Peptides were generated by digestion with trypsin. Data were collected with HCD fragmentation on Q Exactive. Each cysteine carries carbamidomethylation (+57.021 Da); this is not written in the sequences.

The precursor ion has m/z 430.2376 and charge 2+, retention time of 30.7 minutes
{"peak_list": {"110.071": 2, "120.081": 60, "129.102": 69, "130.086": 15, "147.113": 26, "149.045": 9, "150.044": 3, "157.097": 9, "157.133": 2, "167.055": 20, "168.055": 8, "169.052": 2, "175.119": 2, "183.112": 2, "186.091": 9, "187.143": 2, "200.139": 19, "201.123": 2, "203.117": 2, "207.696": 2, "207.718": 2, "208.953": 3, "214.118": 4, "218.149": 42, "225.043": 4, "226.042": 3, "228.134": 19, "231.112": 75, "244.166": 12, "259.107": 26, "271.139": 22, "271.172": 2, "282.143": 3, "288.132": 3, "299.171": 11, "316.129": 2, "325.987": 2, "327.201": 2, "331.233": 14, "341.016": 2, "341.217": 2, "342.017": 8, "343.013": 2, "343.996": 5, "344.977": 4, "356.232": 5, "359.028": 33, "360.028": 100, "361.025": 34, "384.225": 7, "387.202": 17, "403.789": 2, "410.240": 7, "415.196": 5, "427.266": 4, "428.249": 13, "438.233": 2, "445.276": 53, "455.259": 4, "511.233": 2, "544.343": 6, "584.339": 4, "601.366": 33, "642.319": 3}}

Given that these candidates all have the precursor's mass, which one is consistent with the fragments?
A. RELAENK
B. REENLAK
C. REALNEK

B fits best. Count of matched b and y ions: 1 for A, 6 for B and 1 for C.

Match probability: 90%
Fragment annotation: 129.102 -> y1-H2O; 130.086 -> y1-NH3; 147.113 -> y1; 200.139 -> y2-H2O; 201.123 -> y2-NH3; 218.149 -> y2; 299.171 -> internal-NLA; 331.233 -> y3; 387.202 -> a3; 415.196 -> b3; 427.266 -> y4-H2O; 428.249 -> y4-NH3; 445.276 -> y4; 642.319 -> b5